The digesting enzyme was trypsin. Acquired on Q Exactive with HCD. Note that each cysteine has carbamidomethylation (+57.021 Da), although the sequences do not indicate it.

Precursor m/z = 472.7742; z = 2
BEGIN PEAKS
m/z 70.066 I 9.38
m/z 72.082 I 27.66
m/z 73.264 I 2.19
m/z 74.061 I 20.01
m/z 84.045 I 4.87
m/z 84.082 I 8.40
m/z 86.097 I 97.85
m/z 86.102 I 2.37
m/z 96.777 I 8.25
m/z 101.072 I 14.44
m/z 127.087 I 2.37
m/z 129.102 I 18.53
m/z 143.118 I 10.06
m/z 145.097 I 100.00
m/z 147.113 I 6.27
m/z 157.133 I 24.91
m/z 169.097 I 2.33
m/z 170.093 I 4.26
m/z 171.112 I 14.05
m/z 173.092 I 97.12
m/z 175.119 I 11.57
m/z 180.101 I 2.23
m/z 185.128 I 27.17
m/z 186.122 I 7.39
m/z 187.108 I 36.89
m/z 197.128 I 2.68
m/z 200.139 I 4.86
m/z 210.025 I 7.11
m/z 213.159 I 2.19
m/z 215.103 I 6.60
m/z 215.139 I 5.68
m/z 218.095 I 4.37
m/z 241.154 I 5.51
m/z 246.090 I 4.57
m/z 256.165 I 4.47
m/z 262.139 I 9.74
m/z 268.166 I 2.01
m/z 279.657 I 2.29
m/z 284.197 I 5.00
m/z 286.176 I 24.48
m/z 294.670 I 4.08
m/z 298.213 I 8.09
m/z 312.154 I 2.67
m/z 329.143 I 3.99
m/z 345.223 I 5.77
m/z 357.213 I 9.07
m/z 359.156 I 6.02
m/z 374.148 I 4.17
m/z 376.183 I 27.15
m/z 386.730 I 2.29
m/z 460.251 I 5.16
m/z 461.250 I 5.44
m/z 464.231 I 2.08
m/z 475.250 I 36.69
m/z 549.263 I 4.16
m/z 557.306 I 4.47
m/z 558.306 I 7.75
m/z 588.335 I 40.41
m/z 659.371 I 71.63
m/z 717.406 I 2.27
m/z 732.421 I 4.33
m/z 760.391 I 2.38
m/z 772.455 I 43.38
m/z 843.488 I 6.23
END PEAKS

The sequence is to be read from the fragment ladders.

A precursor at m/z 472.7742 with charge 2+ means a neutral mass of 943.534 Da.

y-ion ladder, read starting at the C-terminus, from H2O plus a proton (19.018):
y1 147.113: +128.095 = K
y2 262.139: +115.026 = D
y3 376.183: +114.044 = N
y4 475.250: +99.067 = V
y5 588.335: +113.085 = L/I
y6 659.371: +71.036 = A
y7 772.455: +113.084 = L/I
y8 843.488: +71.033 = A
What is left from the last y ion to MH+: 101.05 = T

b fragments, read from the N-terminus, starting with one proton (1.007):
b2 173.092: +172.085 = perhaps A + T (order unknown)
b3 286.176: +113.084 = L/I
b4 357.213: +71.037 = A

Peptide matched to the spectrum: TALAIVNDK, computed mass 943.534 Da. The masses do not tell L from I, so that choice is not read from the ladders.

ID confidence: near certain
Peak annotations: 72.082 -> immonium V, 74.061 -> a1, 84.082 -> immonium K-NH3, 86.097 -> immonium L/I, 129.102 -> y1-H2O, 145.097 -> a2, 147.113 -> y1, 157.133 -> int. AL-CO, 173.092 -> b2, 185.128 -> int. AL, 213.159 -> int. IV, 256.165 -> int. ALA, 262.139 -> y2, 268.166 -> b3-H2O, 284.197 -> int. AIV, 286.176 -> b3, 294.670 -> y5(2+), 298.213 -> int. LAI, 329.143 -> int. VND, 357.213 -> b4, 359.156 -> y3-NH3, 376.183 -> y3, 386.730 -> y7(2+), 475.250 -> y4, 588.335 -> y5, 659.371 -> y6, 772.455 -> y7, 843.488 -> y8